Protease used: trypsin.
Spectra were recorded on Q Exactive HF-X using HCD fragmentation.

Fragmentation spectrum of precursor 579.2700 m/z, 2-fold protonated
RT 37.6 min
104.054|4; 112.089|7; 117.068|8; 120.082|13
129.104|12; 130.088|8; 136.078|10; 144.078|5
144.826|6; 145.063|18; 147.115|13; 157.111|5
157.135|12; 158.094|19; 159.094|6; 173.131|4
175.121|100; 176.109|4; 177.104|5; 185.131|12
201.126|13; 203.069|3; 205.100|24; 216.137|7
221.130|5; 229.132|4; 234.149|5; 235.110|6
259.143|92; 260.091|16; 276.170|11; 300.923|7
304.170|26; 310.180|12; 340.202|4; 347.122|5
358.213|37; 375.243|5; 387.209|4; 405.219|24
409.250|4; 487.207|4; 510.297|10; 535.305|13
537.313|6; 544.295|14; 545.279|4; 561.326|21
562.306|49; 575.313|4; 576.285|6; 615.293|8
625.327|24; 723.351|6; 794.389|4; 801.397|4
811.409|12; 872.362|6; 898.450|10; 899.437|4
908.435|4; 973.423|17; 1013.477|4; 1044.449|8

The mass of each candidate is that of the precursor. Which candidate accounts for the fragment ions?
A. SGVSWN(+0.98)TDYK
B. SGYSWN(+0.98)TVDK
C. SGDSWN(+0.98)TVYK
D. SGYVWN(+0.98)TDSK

Answer: C

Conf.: firm, 99%
Fragment assignments:
  147.115 y1
  310.180 y2
  409.250 y3
  510.297 y4
  625.327 y5
  811.409 y6
  898.450 y7
  1013.477 y8
  145.063 b2
  260.091 b3
  347.122 b4
  129.104 y1-H2O
  130.088 y1-NH3
  794.389 y6-NH3
  117.068 a2
  136.078 imm Y
  159.094 imm W